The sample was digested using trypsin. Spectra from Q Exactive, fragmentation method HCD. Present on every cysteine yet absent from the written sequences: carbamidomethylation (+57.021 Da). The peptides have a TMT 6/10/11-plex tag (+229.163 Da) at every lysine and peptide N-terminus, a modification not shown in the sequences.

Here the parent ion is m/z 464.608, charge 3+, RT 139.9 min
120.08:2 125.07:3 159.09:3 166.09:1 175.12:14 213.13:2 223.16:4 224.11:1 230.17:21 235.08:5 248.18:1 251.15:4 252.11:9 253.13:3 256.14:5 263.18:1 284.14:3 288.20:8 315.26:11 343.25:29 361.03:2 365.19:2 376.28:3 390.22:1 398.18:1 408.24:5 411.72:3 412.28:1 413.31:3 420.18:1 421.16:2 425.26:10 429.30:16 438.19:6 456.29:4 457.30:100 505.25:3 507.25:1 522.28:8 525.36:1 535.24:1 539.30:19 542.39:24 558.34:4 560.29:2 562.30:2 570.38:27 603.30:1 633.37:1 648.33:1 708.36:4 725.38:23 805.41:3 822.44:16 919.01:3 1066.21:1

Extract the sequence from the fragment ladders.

Precursor m/z 464.608, charge 3+, neutral mass 1390.802 Da.

y series read C-terminus first; origin at water plus a proton (19.018):
y1 175.12: +156.10 = R
y2 288.20: +113.08 = L/I
y3 425.26: +137.06 = H
y4 539.30: +114.04 = N
y5 725.38: +186.08 = W
y6 822.44: +97.06 = P
What is left from the last y ion to MH+: 569.37 = a stretch of undetermined residues

The b-ion series, read from the N-terminus, with a start of 1.007 (one proton):
b1 343.25: +342.24 = L/I with the terminal +229.16
b2 457.30: +114.05 = N
b3 570.38: +113.08 = L/I

The peptide in the match is LNIPWNHIR, at 1390.804 Da by calculation. The steps do not tell L from I, so the letters chosen there are not shown by the ladders.

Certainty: 0.99
Fragment assignments: b2 (457.30), b1 (343.25), b3 (570.38), a3 (542.39), y5 (725.38), whole tag (230.17), y4 (539.30), a2 (429.30), y6 (822.44), y1 (175.12), a1 (315.26), y3 (425.26), int NH (252.11), y4-NH3 (522.28), y2 (288.20), int WNH (438.19), y3-NH3 (408.24), int PW-CO (256.14), y5-NH3 (708.36), int HI (251.15), int HI-CO (223.16), immonium W (159.09), int PW (284.14), y6^2 (411.72), y6-NH3 (805.41), y3^2 (213.13), int NHI (365.19), int PWN (398.18), int PWNHI (648.33), int PWNH (535.24), int NH-CO (224.11)